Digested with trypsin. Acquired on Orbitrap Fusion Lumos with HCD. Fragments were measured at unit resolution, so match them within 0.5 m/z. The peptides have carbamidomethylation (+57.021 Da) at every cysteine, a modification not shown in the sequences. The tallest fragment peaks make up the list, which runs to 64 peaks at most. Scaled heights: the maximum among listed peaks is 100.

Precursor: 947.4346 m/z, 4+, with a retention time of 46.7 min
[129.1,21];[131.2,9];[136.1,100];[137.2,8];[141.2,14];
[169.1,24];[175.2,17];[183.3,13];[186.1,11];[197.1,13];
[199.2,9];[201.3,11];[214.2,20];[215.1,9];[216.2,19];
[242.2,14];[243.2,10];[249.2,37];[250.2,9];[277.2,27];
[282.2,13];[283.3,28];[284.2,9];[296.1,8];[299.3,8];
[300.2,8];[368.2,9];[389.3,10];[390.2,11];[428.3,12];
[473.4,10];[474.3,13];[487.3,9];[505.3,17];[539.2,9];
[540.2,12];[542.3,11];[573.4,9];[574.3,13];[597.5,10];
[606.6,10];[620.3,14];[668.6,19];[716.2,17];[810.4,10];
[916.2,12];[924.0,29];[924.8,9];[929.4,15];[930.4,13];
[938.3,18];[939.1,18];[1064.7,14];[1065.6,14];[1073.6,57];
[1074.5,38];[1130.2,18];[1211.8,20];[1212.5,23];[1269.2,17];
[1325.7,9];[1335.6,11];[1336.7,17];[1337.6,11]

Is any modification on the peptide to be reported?
Yes, the peptide carries oxidation on M10.

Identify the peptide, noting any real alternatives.
YLSQAGAGLM[Oxidation]ELDYLPSDKVYEDEHPNDDSSRR
Estimated confidence: very high, 99%
Close rivals: n/a

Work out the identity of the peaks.
y1 (175.2) | y4 (505.3) | y6++ (368.2) | y9++ (542.3) | y10 (1212.5) | y13++ (810.4) | y15++ (924.0) | y18++ (1073.6) | y18+++ (716.2) | y19++ (1130.2) | y20++ (1211.8) | y21++ (1269.2) | y22++ (1325.7) | b2 (277.2) | y4-H2O (487.3) | y8-NH3 (929.4) | a2 (249.2) | y5 or b6 (620.3) | immonium Y (136.1)

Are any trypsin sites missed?
n = 2; after K19 and R32.

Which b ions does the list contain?
b2.